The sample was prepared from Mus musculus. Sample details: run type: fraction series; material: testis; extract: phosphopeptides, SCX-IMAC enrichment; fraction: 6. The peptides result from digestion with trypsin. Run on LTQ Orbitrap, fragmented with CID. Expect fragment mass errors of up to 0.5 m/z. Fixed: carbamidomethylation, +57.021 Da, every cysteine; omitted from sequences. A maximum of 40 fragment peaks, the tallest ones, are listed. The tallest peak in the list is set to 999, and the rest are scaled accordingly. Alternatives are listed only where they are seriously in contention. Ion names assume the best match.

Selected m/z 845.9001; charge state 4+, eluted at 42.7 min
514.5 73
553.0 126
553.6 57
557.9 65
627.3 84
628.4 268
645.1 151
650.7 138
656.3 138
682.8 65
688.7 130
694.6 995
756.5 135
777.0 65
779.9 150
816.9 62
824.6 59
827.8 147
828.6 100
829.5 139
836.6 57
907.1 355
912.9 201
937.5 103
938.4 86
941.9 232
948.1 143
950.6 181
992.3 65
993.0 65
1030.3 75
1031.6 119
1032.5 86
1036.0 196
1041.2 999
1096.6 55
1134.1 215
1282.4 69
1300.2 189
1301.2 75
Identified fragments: y5 = 553.0; y17 2+ = 941.9; y17 3+ = 628.4; y19 2+ = 1041.2; y19 3+ = 694.6; y21 2+ = 1134.1; y26 3+ = 912.9; b6 = 645.1; b13 = 1300.2; b13 2+ = 650.7; y13-H3PO4 2+ = 682.8; b13-H2O = 1282.4; b13 isotope = 1301.2
Candidate: EQAGQMPETAAGEPTPEPPRTSS[Phospho]PTSLPPLAR
Confidence: 35%
Could also be: EQAGQMPETAAGEPTPEPPRTSSPTS[Phospho]LPPLAR [30%]; EQAGQMPETAAGEPTPEPPRTSSPT[Phospho]SLPPLAR [10%]; EQAGQMPETAAGEPTPEPPRTS[Phospho]SPTSLPPLAR [10%]
Precursor neutral mass: 3379.571 Da